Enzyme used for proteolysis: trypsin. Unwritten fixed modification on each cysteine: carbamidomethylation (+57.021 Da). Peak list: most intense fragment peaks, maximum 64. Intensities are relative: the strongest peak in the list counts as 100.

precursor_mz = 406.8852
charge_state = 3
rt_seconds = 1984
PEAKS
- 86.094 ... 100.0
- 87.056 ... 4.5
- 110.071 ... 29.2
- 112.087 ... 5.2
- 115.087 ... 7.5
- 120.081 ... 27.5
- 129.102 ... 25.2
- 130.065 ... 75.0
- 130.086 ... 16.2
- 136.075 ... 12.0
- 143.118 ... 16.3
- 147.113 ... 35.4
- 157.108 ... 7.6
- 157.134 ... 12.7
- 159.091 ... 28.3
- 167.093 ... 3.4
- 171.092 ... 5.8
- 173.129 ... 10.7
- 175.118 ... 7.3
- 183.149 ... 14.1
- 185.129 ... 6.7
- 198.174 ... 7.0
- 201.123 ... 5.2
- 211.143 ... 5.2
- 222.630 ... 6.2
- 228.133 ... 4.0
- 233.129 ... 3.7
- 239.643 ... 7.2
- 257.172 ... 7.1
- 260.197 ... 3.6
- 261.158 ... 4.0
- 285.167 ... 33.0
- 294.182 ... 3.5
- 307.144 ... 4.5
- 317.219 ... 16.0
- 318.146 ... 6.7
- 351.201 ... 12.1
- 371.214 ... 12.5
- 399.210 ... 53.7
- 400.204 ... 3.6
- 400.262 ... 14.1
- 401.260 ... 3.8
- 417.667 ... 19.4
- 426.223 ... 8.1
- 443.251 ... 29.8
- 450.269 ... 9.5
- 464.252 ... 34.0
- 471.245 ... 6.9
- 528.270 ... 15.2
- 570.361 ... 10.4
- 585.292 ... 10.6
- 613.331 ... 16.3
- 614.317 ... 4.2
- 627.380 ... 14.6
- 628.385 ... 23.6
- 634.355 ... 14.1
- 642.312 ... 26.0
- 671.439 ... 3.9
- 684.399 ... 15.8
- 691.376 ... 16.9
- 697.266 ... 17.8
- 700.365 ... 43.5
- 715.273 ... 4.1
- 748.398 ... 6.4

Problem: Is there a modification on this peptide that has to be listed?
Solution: Yes, the peptide carries oxidation on M8.

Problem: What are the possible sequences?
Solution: RQWGGGIM(+15.99)GIK, probability 99%

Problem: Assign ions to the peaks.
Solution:
Imm-L/I	86.094
Imm-R-17	112.087
y1-18	129.102
y1-17	130.086
y1	147.113
Imm-W	159.091
internal-GGI	228.133
a2	257.172
y2	260.197
b2	285.167
y3	317.219
internal-GIM(+15.99)	318.146
a3	443.251
y4	464.252
b3	471.245
b4	528.270
y6-64	570.361
b5	585.292
a6	614.317
y7-64	627.380
y6	634.355
b6	642.312
y8-64	684.399
y7	691.376
y8	748.398
Probably mixed in: ISYVGFK, 2+, precursor 407.23. Ions: b2 201.123, y2 294.182, y3 351.201, y4 450.269, y5 613.331, y6 700.365